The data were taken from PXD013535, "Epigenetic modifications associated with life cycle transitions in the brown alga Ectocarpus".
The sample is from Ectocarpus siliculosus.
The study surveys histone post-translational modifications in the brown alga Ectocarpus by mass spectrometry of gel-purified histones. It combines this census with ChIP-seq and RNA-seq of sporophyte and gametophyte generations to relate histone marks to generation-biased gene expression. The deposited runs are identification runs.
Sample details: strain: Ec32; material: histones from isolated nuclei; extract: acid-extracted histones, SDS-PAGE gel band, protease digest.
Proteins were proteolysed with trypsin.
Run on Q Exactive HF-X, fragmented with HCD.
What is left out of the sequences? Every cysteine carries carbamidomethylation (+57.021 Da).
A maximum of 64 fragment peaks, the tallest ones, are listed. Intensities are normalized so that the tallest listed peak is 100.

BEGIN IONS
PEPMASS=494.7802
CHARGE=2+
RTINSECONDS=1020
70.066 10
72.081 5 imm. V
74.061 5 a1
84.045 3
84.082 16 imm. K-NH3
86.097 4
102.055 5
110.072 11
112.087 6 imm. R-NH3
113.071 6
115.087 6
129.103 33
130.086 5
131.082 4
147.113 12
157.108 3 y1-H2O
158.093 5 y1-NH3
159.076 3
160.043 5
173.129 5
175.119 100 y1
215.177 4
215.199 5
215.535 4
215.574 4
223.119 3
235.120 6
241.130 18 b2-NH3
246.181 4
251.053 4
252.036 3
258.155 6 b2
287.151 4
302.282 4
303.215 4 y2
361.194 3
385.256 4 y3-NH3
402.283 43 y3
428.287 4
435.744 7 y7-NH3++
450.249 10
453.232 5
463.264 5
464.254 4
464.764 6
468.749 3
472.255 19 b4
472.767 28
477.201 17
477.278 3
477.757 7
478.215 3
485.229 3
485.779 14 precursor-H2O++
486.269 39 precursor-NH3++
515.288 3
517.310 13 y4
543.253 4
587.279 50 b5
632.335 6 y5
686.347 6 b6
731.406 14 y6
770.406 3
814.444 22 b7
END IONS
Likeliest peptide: TRVDDVKR
Reliability: 0.99
Modified residues: none | Calculated monoisotopic mass: 987.5461 Da | Mass error: -0.3 ppm | Matched intensity: 60% | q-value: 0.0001 | Protein match: RRM domain-containing protein (Esi_0212_0057, D7FRC3) | Residues: 44-51 | Taxon: Ectocarpus siliculosus | Residues whose order the peaks leave open: T1-R2